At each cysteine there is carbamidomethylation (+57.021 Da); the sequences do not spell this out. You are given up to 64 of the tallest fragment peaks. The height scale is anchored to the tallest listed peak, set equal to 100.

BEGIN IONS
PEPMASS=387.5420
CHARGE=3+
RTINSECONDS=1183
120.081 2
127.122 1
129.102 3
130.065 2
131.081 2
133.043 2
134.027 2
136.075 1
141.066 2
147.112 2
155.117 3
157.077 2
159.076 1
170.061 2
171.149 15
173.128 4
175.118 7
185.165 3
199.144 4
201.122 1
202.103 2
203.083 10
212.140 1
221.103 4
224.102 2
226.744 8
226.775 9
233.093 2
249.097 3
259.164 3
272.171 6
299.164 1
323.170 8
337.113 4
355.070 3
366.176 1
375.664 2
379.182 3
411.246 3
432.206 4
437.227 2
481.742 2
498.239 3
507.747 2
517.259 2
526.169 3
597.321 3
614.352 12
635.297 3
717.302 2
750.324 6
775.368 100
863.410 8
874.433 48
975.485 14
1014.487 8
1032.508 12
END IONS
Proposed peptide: VVVLDHGMYK
Estimated confidence: probable
Molecular formula: C53H85N13O14S
Monoisotopic mass: 1159.6060 Da
Error: -1.5 ppm
Share of listed intensity explained: 14%
Bond coverage: 6 of 9
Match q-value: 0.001
Observed mass: 1159.604 Da
Cleavage: one end was not made by the enzyme
Annotation: 129.102 y1-H2O | 136.075 immonium Y | 147.112 y1 | 171.149 a2 | 199.144 b2 | 375.664 y6^2 | 432.206 y7^2 | 481.742 y8^2 | 498.239 y4 | 635.297 y5 | 750.324 y6 | 863.410 y7

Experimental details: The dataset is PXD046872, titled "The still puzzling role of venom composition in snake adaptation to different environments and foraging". Proteolytic enzyme: trypsin. The experiment used Orbitrap Exploris 480 as its mass spectrometer.